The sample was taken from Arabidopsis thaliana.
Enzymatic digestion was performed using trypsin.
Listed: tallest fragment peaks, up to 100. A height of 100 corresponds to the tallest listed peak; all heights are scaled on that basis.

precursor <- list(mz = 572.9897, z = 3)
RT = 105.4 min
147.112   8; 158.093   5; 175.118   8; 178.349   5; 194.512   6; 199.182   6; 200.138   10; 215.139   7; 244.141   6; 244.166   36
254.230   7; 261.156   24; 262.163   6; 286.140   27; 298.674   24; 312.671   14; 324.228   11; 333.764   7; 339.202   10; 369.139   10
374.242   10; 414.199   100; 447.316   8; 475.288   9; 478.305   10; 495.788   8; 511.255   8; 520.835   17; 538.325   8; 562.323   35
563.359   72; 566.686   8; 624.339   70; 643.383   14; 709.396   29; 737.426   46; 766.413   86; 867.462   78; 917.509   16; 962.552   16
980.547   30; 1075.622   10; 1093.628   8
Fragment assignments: 147.112 = y1 +K, 261.156 = y2 +N, 374.242 = y3 +L, 475.288 = y4 +T, 562.323 = y5 +S, 709.396 = y6 +F, 766.413 = y7 +G, 867.462 = y8 +T, 980.547 = y9 +L, 1093.628 = y10 +I, 286.140 = b2 +[+57.0215]-LD, 414.199 = b3 +Q, 511.255 = b4 +P, 624.339 = b5 +I, 737.426 = b6 +I, 962.552 = y9-H2O, 1075.622 = y10-H2O, 643.383 = y12-H2O++, 215.139 = int(LT), 324.228 = int(PII), 339.202 = int(QPI)
Call: [+57.0215]-LDQPIILTGFSTLNK
Certainty: 70%
Observed mass: 1715.947 Da